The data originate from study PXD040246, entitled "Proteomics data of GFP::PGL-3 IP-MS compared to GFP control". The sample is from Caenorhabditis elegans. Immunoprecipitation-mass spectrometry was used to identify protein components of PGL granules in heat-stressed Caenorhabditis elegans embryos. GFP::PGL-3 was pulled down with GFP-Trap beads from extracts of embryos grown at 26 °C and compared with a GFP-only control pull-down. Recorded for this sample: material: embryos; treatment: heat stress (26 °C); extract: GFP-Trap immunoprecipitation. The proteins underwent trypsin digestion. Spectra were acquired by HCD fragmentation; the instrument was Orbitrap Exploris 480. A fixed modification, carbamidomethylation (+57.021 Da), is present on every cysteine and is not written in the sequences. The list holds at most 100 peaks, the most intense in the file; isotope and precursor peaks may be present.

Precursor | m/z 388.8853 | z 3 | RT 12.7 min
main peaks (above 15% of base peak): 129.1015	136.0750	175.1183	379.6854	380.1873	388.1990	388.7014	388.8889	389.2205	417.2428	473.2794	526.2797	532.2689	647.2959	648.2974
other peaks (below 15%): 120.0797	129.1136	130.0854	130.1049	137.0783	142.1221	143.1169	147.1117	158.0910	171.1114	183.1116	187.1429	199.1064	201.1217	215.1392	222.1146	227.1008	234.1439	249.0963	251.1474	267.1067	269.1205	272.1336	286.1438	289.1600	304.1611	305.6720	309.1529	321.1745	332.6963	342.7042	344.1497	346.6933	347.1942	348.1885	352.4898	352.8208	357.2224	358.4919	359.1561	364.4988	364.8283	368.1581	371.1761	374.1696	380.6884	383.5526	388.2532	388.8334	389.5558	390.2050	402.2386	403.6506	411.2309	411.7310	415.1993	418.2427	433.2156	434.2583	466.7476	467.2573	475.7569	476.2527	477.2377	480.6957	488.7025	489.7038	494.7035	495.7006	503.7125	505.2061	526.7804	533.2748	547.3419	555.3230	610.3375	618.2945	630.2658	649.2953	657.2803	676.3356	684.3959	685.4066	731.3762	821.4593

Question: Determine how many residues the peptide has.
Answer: The peptide is 10 residues long.

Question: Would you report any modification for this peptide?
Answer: No, none to report.

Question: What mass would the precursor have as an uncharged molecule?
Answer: Mass (neutral) 1163.634 Da, computed as (m/z − 1.00728) × 3.

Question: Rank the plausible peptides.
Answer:
1. LTEHHLLSSK, probability 99%

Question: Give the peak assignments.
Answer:
- 129.1015: y1-H2O
- 130.0854: y1-NH3
- 130.1049: y1-H2O+i
- 147.1117: y1
- 187.1429: a2
- 215.1392: b2
- 234.1439: y2
- 321.1745: y3
- 342.7042: y6(2+)
- 411.2309: y7(2+)
- 411.7310: y7(2+)+i
- 434.2583: y4
- 466.7476: y8-H2O(2+)
- 475.7569: y8(2+)
- 526.2797: y9(2+)
- 526.7804: y9(2+)+i
- 547.3419: y5
- 618.2945: b5
- 684.3959: y6
- 731.3762: b6
- 821.4593: y7